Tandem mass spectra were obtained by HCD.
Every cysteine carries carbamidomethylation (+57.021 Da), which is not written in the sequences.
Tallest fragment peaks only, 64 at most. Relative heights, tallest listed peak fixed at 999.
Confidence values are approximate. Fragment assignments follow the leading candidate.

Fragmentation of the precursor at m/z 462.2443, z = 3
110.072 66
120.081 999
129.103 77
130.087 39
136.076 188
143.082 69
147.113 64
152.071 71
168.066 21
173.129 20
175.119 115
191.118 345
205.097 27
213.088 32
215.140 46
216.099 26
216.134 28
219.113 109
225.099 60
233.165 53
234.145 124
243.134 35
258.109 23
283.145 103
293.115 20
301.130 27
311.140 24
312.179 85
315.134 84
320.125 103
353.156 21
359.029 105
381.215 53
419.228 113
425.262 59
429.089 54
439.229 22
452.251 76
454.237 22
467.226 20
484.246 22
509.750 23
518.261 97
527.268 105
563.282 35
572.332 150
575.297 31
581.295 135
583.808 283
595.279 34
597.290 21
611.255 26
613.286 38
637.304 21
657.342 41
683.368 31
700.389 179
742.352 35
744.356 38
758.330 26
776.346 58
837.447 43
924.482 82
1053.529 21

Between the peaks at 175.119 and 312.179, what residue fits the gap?
Subtraction gives 137.060, which matches the residue mass of histidine (H) (137.059).

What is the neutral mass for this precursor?
Taking the proton mass 1.00728 off the m/z and then multiplying by 3 gives 1383.711 Da.

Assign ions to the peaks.
Imm-F = 120.081; a2 = 191.118; y9²⁺ = 583.808; y5 = 700.389; y4 = 572.332; y1 = 175.119; y6²⁺ = 419.228; b2 = 219.113; y8²⁺ = 527.268; y8-H2O²⁺ = 518.261; y2 = 312.179; y7 = 924.482; Imm-H = 110.072; int SH = 225.099; y3 = 425.262; int LE-CO = 215.140; y6 = 837.447; y10²⁺ = 657.342; int LE = 243.134; y9-NH3²⁺ = 575.297; y5-NH3 = 683.368; b10-NH3²⁺ = 597.290; y8 = 1053.529; int SHQ = 353.156; int LESH = 467.226

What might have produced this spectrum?
AFLESHQFIHR
Confidence in the match: 99%
Competing matches: none found